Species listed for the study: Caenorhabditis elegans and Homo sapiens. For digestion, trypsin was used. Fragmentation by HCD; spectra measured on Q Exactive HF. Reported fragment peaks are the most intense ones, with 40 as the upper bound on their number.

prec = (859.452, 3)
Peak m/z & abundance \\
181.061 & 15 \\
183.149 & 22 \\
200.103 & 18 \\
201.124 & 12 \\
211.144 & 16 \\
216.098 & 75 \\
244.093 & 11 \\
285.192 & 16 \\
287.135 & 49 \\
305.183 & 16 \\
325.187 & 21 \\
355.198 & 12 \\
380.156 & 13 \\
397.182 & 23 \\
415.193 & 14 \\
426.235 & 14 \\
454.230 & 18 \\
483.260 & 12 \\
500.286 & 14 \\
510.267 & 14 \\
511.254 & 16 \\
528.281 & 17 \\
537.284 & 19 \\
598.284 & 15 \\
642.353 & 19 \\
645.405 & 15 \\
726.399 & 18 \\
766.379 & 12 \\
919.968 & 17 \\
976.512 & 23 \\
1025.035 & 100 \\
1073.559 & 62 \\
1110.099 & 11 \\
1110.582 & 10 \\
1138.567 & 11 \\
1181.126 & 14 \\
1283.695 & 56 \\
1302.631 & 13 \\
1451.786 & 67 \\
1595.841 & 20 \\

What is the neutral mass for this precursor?
In daltons, 2575.334, from (m/z − 1.00728) × 3.

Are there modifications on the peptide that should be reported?
No modification to report.

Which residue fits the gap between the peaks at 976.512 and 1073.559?
Delta = 97.047; match: proline (P) (residue mass 97.053).

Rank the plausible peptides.
SQAAGLPLNEGSPAPLPSEDRAISAK
Confidence in the match: 0.99

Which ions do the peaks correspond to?
305.183  y3
645.405  y6
976.512  y9
1073.559  y10
537.284  y10²⁺
1283.695  y12
642.353  y12²⁺
1451.786  y14
726.399  y14²⁺
1595.841  y16
919.968  y18²⁺
1025.035  y20²⁺
1181.126  y24²⁺
216.098  b2
287.135  b3
415.193  b5
528.281  b6
201.124  y2-NH3
397.182  b5-H2O
510.267  b6-H2O
511.254  b6-NH3
500.286  a6
183.149  int. LP-CO
200.103  int. QA
211.144  int. LP
244.093  int. NE
325.187  int. PLN
454.230  int. PLNE
598.284  int. PLNEGS

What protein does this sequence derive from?
Mitochondrial Ribosomal Protein, Large (mrpl-12, O18180, Caenorhabditis elegans), residues 20 to 45.

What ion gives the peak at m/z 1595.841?
Peak at m/z 1595.841, assigned y16: the last 16 residues (GSPAPLPSEDRAISAK), charge 1+.

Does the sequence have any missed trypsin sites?
The sequence shows 1: after R21.

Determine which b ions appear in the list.
b2, b3, b5 and b6.